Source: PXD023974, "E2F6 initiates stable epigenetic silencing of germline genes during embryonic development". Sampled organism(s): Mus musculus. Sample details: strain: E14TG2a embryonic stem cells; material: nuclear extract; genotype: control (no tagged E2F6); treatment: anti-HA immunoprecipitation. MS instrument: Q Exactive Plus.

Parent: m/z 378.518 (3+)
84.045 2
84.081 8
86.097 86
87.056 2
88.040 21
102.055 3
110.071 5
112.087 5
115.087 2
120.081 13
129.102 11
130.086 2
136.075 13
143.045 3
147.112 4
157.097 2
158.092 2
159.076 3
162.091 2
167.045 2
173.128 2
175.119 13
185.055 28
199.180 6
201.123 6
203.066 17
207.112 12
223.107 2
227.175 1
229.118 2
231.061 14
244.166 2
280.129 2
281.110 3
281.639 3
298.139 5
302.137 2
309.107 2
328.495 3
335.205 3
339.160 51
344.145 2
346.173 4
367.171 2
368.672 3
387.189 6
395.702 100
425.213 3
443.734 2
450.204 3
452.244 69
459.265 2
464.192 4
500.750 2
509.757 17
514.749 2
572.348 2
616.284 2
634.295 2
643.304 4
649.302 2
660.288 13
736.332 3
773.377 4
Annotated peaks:
m/z 175.12: y1+ +R
m/z 464.19: y3+ +C[+57.0215]E
m/z 339.16: y5++ +GR
m/z 395.70: y6++ +L
m/z 452.24: y7++ +I
m/z 509.76: y8++ +D
m/z 231.06: b2+ +DD
m/z 344.15: b3+ +I
m/z 158.09: y1-NH3+
m/z 302.14: y4-NH3++
m/z 660.29: y5-NH3+
m/z 773.38: y6-NH3+
m/z 387.19: y6-NH3++
m/z 443.73: y7-NH3++
m/z 500.75: y8-H2O++
m/z 88.04: a1+
m/z 203.07: a2+
m/z 199.18: IL-CO internal
m/z 201.12: DI-CO internal
m/z 227.18: IL internal
m/z 229.12: DI internal
m/z 84.05: imm(E-H2O)
m/z 86.10: imm(L/I)
m/z 102.06: imm(E)
m/z 112.09: imm(R-NH3)
First choice: DDILGRC[+57.0215]ER (0.99)
Modifications: carbamidomethylation on C7
Backbone bonds with an ion: 6 of 8
Source protein: Serine/threonine-protein kinase PRP4 homolog (Prp4k, Q61136)
Residues the ladder does not order: G5-R6, C7-E8